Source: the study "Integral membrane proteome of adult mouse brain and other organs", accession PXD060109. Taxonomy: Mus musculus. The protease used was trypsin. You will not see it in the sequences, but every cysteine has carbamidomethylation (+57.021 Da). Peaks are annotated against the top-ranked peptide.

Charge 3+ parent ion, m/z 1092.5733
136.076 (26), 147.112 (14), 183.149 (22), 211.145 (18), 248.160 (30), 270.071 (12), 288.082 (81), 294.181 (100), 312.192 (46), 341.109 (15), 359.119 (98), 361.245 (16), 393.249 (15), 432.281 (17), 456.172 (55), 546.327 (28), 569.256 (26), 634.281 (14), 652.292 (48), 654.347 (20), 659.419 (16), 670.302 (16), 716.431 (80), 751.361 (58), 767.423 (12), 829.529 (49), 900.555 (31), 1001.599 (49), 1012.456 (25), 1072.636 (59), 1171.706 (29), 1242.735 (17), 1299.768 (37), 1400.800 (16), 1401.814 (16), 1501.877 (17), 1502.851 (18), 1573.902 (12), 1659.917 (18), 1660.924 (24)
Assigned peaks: immonium Y 136.076, y1 147.112, internal PL-CO 183.149, internal PL 211.145, y2 248.160, b3-H2O 270.071, b3 288.082, internal PLT-H2O 294.181, internal PLT 312.192, b4-H2O 341.109, b4 359.119, y3 361.245, y4 432.281, b5 456.172, y5 546.327, b6 569.256, b7-H2O 652.292, internal PLTVNE 654.347, b7 670.302, y7 716.431, b8-H2O 751.361, y9 900.555, y10 1001.599, b10 1012.456, y11 1072.636, y12 1171.706, y13 1242.735, y14 1299.768, y15 1400.800, y15 iso1 1401.814, y18 1659.917, y18 iso1 1660.924
Match: [Formyl]-SGDAPLTVNELGTAYVSATTGAVATALGLNALTK (prob. 85%)
Mods: formylation on the N-terminus | Chemical formula: C142H235N37O51 | Monoisotopic mass: 3274.6933 Da | Bonds covered: 20 of 33 | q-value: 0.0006 | Protein: Sideroflexin-1 (Sfxn1, Q99JR1) | Species: Mus musculus | Neutral mass: 3274.698 Da